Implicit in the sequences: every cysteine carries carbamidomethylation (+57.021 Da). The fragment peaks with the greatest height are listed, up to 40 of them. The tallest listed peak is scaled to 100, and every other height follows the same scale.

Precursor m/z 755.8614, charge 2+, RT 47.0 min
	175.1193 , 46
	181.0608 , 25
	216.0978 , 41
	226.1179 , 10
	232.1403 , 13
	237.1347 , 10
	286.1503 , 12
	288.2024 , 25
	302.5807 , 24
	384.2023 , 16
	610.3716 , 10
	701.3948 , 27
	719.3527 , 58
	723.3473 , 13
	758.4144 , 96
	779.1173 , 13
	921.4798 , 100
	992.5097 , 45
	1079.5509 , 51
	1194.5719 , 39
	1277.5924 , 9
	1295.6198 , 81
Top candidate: SQTDSAYGANVEIR (99%)
Molecular formula: C62H99N19O25
Error: +1.5 ppm
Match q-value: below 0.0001
Protein match: AIG1-type G domain-containing protein (KK1_021100, A0A151UC35)
Species: Cajanus cajan
Observed mass: 1509.708 Da
Peak annotations:
175.1193	y1
288.2024	y2
701.3948	y6
758.4144	y7
921.4798	y8
992.5097	y9
1079.5509	y10
1194.5719	y11
1295.6198	y12
216.0978	b2

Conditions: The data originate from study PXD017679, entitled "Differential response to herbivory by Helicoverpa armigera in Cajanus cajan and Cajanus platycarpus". Sample organism: Cajanus cajan. Experimental condition: material: leaf. The peptides come from proteins digested with trypsin. Instrument | Q Exactive HF.